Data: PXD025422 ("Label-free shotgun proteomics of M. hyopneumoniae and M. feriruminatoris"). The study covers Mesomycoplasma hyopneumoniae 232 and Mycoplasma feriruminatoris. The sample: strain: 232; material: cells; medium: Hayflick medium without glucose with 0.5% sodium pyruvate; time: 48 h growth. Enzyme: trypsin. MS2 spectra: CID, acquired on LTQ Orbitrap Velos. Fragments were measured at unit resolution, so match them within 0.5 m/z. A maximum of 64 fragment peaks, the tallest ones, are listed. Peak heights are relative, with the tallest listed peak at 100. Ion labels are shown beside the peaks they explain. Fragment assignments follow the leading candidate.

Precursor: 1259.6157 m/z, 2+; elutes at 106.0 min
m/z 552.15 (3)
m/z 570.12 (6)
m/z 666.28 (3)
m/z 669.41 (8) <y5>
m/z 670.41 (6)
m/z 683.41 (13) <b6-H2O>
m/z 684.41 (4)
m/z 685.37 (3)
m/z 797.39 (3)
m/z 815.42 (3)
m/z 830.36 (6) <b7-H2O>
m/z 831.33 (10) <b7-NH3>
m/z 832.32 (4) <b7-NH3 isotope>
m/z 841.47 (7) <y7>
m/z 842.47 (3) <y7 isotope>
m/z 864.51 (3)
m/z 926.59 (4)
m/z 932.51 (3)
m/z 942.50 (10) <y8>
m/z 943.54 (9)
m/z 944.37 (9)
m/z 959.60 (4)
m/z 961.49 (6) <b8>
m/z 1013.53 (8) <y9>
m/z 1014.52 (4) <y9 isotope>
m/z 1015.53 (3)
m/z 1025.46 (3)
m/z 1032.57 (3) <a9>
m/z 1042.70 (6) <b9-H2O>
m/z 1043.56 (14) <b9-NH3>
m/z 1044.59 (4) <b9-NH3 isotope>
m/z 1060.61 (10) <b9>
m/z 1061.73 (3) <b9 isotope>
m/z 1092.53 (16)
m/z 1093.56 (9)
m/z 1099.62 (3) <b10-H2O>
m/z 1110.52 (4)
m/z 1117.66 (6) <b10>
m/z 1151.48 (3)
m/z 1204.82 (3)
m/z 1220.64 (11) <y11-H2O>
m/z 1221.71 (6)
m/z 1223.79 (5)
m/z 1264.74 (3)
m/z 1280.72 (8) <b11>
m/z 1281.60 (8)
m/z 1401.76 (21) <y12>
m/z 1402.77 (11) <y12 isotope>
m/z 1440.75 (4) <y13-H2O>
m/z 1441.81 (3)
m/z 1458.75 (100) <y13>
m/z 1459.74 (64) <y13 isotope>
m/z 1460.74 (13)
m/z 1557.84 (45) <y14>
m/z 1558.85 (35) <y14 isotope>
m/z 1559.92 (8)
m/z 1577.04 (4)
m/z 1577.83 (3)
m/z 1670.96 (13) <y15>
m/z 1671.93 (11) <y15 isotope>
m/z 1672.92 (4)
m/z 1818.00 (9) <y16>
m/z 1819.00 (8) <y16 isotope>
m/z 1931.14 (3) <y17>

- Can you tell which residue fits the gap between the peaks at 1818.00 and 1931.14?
  Gap of 113.14 observed, consistent with residue mass 113.08 for leucine or isoleucine (L/I).

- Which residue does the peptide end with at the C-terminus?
  Lysine, K.

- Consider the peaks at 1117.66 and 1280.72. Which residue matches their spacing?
  The gap comes to 163.06. The residue that fits is tyrosine (Y), residue mass 163.06.

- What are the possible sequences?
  {"ENTDQLFIVGYPQATGDFFLDK": 0.99}